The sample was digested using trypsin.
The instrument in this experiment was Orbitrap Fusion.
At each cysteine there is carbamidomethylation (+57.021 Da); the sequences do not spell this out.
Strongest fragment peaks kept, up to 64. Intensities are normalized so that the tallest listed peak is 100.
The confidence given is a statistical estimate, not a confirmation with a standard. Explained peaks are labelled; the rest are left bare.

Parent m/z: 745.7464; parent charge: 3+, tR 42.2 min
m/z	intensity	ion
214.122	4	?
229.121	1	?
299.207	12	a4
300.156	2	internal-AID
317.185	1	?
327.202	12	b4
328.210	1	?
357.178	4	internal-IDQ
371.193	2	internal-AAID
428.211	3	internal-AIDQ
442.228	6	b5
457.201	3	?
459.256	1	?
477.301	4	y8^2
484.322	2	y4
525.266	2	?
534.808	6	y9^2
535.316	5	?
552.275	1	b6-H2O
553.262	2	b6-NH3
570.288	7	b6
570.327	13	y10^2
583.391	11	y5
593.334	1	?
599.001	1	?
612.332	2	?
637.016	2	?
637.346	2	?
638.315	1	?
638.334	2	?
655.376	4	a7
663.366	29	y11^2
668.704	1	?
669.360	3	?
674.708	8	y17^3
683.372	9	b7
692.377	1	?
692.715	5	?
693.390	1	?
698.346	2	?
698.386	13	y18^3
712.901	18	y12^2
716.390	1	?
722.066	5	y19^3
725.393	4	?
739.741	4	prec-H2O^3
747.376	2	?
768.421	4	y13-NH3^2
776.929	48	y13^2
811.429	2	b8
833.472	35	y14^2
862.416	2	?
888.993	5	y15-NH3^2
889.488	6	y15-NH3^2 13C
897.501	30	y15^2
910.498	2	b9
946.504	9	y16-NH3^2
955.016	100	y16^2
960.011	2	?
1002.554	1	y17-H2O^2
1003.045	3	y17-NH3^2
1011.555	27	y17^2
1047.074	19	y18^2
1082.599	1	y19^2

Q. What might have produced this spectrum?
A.
1. AAAIDQLQVWADRVN(+0.98)VPIVR [high]